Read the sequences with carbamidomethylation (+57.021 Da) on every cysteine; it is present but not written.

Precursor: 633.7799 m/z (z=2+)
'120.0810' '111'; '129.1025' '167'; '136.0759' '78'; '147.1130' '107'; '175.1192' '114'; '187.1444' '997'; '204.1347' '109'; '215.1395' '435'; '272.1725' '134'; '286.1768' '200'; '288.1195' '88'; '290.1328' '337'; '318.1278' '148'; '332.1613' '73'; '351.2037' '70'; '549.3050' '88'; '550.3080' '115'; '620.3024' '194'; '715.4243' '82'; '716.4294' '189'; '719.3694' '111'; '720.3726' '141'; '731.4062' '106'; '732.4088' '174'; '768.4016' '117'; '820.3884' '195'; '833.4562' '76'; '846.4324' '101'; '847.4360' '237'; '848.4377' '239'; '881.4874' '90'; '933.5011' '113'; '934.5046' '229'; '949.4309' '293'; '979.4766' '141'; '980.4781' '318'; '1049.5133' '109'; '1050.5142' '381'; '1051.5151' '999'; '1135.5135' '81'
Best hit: MWEAEDMVQK
Match probability: 99%
Molecular formula: C54H83N13O18S2
Monoisotopic mass: 1265.5420 Da
Error: +2.5 ppm
Intensity explained: 19%
Cleavages seen: 5 of 9
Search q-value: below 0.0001
Residues the ladder does not order: A4-E5, D6-Q9
Fragment ions:
147.1130 y1
620.3024 y5
820.3884 y7
949.4309 y8
1135.5135 y9
318.1278 b2
129.1025 y1-H2O
290.1328 a2

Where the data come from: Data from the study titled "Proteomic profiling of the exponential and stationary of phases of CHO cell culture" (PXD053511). The sample is from Cricetulus griseus. Conditions of this sample: strain: CHO-K1GS (non-antibody producing); material: cell pellet; medium: CD FortiCHO with 4 mM L-glutamine; treatment: cycloheximide before harvest; dose: 100 µg/ml for 5 min; time: 96 h (exponential phase). Protein cleavage by trypsin. The measurements used Orbitrap Eclipse as the mass spectrometer and HCD for fragmentation.